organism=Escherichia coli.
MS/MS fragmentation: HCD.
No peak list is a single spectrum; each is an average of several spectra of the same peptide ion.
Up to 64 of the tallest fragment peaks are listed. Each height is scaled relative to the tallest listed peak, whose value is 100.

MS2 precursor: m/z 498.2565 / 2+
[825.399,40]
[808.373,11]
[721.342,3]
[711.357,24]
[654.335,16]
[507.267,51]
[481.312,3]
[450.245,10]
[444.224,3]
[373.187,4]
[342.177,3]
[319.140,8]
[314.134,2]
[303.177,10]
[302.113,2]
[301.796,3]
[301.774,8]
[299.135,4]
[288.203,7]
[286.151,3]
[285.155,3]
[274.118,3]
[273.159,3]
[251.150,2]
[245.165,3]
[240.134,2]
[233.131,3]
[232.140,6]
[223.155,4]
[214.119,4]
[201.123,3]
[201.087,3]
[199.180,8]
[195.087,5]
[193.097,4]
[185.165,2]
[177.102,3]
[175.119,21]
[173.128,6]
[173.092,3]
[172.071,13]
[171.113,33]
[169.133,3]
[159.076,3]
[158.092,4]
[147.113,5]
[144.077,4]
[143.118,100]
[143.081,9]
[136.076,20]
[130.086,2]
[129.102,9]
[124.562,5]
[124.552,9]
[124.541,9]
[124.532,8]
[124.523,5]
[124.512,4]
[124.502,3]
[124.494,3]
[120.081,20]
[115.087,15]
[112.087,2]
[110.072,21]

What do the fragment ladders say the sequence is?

The neutral mass is 994.498 Da for the 2+ precursor at m/z 498.2565.

Reading the y ions from the C-terminus, with water plus a proton (19.018) as the start:
y1 175.119: +156.101 = R
y2 232.140: +57.021 = G
y3 303.177: +71.037 = A
y4 450.245: +147.068 = F
y5 507.267: +57.022 = G
y6 654.335: +147.068 = F
y7 711.357: +57.022 = G
y8 825.399: +114.042 = N
Beyond the last y ion, up to the whole peptide (MH+): 170.11 = tentatively A + V, or G + L/I, order unknown

The b series goes from the N-terminus, and its starting value is a proton (1.007):
b2 171.113: +170.106 = tentatively A + V, or G + L/I, order unknown
b3 285.155: +114.042 = N
b4 342.177: +57.022 = G

What the steps support is <170.106>NGFGFAGR; they leave the rest open.

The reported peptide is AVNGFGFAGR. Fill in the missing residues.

AV accounts for the 170.106 gap (calc. 170.106).
Calculated mass 994.498 Da; observed 994.498 Da.

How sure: 99%
Peak assignments:
  112.087 Imm-R-NH3
  120.081 Imm-F
  143.118 a2
  144.077 int NG-CO
  158.092 y1-NH3
  171.113 b2
  172.071 int NG
  175.119 y1
  214.119 int VN
  232.140 y2
  285.155 b3
  286.151 y3-NH3
  303.177 y3
  319.140 int NGF
  342.177 b4
  450.245 y4
  507.267 y5
  654.335 y6
  711.357 y7
  808.373 y8-NH3
  825.399 y8